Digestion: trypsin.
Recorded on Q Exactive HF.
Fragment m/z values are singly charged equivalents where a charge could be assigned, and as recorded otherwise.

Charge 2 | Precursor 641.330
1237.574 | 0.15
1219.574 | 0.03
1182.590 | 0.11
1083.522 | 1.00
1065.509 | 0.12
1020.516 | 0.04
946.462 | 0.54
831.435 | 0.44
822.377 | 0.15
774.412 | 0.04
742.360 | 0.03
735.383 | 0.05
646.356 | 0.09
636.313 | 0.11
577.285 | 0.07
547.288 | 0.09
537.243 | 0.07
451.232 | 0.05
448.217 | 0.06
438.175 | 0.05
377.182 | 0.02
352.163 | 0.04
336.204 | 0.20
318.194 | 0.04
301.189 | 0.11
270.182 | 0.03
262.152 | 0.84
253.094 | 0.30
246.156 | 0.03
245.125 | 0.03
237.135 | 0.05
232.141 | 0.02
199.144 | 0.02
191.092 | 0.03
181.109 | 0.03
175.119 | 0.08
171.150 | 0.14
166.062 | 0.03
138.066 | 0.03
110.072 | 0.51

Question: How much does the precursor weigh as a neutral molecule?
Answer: The neutral mass is 1280.645 Da, from (m/z − 1.00728) × 2.

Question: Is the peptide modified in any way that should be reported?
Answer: No, nothing to report.

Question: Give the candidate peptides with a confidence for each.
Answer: VVHDGQVVADSR
How sure: secure

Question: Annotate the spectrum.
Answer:
m/z 175.119: y1
m/z 262.152: y2
m/z 377.182: y3
m/z 448.217: y4
m/z 547.288: y5
m/z 646.356: y6
m/z 774.412: y7
m/z 831.435: y8
m/z 946.462: y9
m/z 1083.522: y10
m/z 1182.590: y11
m/z 199.144: b2
m/z 336.204: b3
m/z 451.232: b4
m/z 636.313: b6
m/z 735.383: b7
m/z 1020.516: b10
m/z 245.125: y2-NH3
m/z 1065.509: y10-H2O
m/z 318.194: b3-H2O
m/z 171.150: a2
m/z 237.135: int VH
m/z 253.094: int HD
m/z 270.182: int VVA
m/z 352.163: int VHD
m/z 438.175: int HDGQ
m/z 110.072: immonium H

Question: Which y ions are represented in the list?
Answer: y1, y2, y3, y4, y5, y6, y7, y8, y9, y10 and y11.